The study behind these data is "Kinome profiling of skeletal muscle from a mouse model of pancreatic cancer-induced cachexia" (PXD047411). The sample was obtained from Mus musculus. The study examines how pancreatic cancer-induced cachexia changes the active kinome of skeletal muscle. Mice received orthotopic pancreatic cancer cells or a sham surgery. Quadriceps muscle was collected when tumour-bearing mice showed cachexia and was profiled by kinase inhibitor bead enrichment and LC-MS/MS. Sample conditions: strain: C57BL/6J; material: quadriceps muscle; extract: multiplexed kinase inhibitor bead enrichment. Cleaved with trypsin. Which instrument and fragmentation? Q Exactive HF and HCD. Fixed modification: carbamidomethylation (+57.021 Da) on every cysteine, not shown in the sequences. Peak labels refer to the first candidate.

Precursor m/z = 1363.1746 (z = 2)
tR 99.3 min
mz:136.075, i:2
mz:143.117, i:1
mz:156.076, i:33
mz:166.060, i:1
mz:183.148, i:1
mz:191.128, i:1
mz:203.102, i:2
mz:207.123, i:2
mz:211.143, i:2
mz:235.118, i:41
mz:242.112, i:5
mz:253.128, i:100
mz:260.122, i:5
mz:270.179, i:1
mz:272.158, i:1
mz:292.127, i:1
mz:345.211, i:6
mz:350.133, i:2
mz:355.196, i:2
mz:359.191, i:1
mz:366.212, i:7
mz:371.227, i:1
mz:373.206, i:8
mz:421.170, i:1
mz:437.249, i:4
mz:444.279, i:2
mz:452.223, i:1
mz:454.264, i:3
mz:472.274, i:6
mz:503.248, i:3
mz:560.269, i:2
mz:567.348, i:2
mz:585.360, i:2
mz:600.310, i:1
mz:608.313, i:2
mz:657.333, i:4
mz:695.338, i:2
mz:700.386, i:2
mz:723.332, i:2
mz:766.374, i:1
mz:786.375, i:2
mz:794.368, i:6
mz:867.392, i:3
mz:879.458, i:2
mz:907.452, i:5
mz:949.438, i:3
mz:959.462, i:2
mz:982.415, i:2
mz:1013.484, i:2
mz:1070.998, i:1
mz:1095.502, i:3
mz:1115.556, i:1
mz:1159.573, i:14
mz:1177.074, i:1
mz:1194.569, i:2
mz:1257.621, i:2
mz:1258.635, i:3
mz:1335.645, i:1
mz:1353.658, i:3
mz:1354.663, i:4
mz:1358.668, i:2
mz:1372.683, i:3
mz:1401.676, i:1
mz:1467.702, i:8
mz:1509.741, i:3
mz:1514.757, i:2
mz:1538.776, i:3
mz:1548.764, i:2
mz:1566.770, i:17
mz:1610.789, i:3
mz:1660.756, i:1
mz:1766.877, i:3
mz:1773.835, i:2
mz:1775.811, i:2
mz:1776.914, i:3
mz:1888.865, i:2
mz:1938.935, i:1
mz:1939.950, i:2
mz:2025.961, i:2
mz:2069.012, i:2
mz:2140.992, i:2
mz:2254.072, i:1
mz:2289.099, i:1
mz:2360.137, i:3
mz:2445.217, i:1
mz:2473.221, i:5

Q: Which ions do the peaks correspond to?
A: 156.08 [y1] | 253.13 [y2] | 366.21 [y3] | 437.25 [y4] | 600.31 [y5] | 657.33 [y6] | 786.38 [y7] | 949.44 [y8] | 1159.57 [y10] | 1258.64 [y11] | 1372.68 [y12] | 1509.74 [y13] | 1610.79 [y14] | 1766.88 [y16] | 1938.94 [y18] | 2025.96 [y19] | 1013.48 [y19 2+] | 2140.99 [y20] | 1071.00 [y20 2+] | 2254.07 [y21] | 1177.07 [y22 2+] | 203.10 [b2] | 260.12 [b3] | 373.21 [b4] | 472.27 [b5] | 585.36 [b6] | 700.39 [b7] | 959.46 [b10] | 1115.56 [b12] | 1353.66 [b14] | 1467.70 [b15] | 1566.77 [b16] | 1776.91 [b18] | 2069.01 [b20] | 2289.10 [b22] | 2360.14 [b23] | 2473.22 [b24] | 235.12 [y2-H2O] | 242.11 [b3-H2O] | 355.20 [b4-H2O] | 454.26 [b5-H2O] | 567.35 [b6-H2O] | 1335.65 [b14-H2O] | 1548.76 [b16-H2O] | 345.21 [a4] | 444.28 [a5] | 1538.78 [a16] | 2445.22 [a24] | 1354.66 [parent-NH3 2+] | 183.15 [int(PI-CO)] | 211.14 [int(PI)] | 270.18 [int(GIV)] | 272.16 [int(TGI)] | 292.13 [int(GYA)] | 350.13 [int(YEG)] | 371.23 [int(TGIV)] | 421.17 [int(EGYA)] | 452.22 [int(VTHN)] | 503.25 [int(PIYE)] | 560.27 [int(PIYEG)] | 723.33 [int(PIYEGY)] | 136.08 [Imm-Y] | 1939.95 [y18 M+1]

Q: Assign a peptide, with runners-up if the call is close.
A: TTGIVLDSGDGVTHNVPIYEGYALPH (99%)

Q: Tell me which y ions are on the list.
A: y1, y2, y3, y4, y5, y6, y7, y8, y10, y11, y12, y13, y14, y16, y18, y19, y20, y21 and y22.

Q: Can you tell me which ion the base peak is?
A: At m/z 253.128 the ion is y2, which denotes the last 2 residues (PH), charge 1+.